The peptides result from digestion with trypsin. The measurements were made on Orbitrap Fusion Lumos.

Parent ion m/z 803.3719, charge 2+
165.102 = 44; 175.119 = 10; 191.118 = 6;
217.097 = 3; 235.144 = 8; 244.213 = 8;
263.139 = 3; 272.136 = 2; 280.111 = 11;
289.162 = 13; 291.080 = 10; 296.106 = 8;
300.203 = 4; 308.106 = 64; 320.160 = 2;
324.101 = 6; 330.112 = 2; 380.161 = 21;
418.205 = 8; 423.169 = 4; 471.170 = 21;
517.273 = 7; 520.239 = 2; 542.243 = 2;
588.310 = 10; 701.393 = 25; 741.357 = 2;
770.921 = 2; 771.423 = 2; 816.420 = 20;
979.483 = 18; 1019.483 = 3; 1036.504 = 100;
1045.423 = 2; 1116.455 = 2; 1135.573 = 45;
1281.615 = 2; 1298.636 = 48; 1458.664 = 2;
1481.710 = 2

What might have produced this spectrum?
FC(+57.02)YVGYDLAVENR [99%]

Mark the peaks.
ion	m/z
y9	1036.504
b2	308.106
y11	1298.636
y10	1135.573
y6	701.393
b3	471.170
y7	816.420
y8	979.483
y2	289.162
a2	280.111
y5	588.310
y1	175.119
y3	418.205
internal-YV-CO	235.144
internal-C(+57.02)Y-CO	296.106
y4	517.273
internal-C(+57.02)Y	324.101
internal-C(+57.02)YV	423.169
y9-NH3	1019.483
internal-YV	263.139
y2-NH3	272.136
internal-YVG	320.160
y12	1458.664
y11-NH3	1281.615

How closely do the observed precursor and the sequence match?
Error in ppm: -0.1 (calculated m/z 803.3719).

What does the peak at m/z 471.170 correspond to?
m/z 471.170 is assigned as b3, that is, the first 3 residues (FCY), charge 1+.

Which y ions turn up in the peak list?
y1, y2, y3, y4, y5, y6, y7, y8, y9, y10, y11 and y12.

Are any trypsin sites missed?
No missed sites.